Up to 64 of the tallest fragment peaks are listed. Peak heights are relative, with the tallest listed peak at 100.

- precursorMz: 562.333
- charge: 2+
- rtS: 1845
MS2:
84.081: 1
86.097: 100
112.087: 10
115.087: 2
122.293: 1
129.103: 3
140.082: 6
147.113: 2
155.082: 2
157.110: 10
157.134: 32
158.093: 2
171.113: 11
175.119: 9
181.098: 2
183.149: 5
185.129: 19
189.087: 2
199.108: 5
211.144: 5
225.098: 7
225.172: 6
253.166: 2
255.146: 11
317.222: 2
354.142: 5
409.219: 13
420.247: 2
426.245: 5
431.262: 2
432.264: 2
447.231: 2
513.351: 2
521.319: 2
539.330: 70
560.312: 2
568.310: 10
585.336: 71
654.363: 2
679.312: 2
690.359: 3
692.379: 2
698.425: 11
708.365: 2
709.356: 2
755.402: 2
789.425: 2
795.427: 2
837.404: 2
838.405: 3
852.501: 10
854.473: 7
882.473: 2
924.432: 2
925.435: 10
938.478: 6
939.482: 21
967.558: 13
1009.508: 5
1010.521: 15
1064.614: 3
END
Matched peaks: y1+ = 175.119; y4+ = 426.245; y5+ = 539.330; y6+ = 654.363; y7+ = 755.402; y8+ = 854.473; y9+ = 967.558; b5+ = 585.336; b6+ = 698.425; b8+ = 852.501; y1-H2O+ = 157.110; y1-NH3+ = 158.093; y2-NH3+ = 255.146; y4-NH3+ = 409.219; b2-NH3+ = 253.166; b5-NH3+ = 568.310; PG internal = 155.082; LP-CO internal = 183.149; LP internal = 211.144; immonium L/I = 86.097; immonium R-NH3 = 112.087
Plausible peptides:
1. RLVTDLPGPR (0.99)
Elemental formula: C49H86N16O14
Calculated mass: 1122.6509 Da
Bond coverage: 8 of 9
Order taken from the database: P7-G8

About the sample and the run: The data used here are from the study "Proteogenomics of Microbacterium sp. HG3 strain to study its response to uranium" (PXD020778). Species of origin: Microbacterium sp. Recorded for this sample: strain: HG3. The digestion used trypsin. Run on Q Exactive HF.